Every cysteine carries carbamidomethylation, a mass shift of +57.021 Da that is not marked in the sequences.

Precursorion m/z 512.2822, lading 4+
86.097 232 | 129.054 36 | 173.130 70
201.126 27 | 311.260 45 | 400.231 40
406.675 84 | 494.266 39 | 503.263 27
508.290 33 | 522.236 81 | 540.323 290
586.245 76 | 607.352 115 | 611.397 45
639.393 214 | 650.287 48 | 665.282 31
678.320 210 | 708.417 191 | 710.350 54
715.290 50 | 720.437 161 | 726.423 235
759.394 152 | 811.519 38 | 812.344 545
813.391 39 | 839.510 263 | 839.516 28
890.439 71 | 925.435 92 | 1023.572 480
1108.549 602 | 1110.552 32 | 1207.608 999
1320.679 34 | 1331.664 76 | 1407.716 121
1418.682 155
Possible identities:
* VRGGLGVSIVSTNKGVMTDR, probable
PTMs: none
Theoretical neutral mass: 2045.1052 Da
Precursor mass error: -2.7 ppm
Protein: Small ribosomal subunit protein uS8 (rpsH, Q3K602)
Observed mass: 2045.100 Da
Peaks accounted for: [(522.236, "y4"), (678.320, "y6"), (1108.549, "y10"), (1207.608, "y11"), (1320.679, "y12"), (1407.716, "y13"), (540.323, "b6"), (639.393, "b7"), (726.423, "b8"), (839.510, "b9"), (708.417, "b8-H2O"), (611.397, "a7"), (86.097, "imm L/I")]

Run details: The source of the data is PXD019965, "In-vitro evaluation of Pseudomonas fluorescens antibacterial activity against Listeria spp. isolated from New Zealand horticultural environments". Species of origin: Pseudomonas fluorescens. Sample conditions: material: cells; medium: BHI broth; time: 24 h growth; extract: whole-cell lysate, tryptic digest. Peptides were generated by digestion with trypsin. Instrument of acquisition: TripleTOF 6600.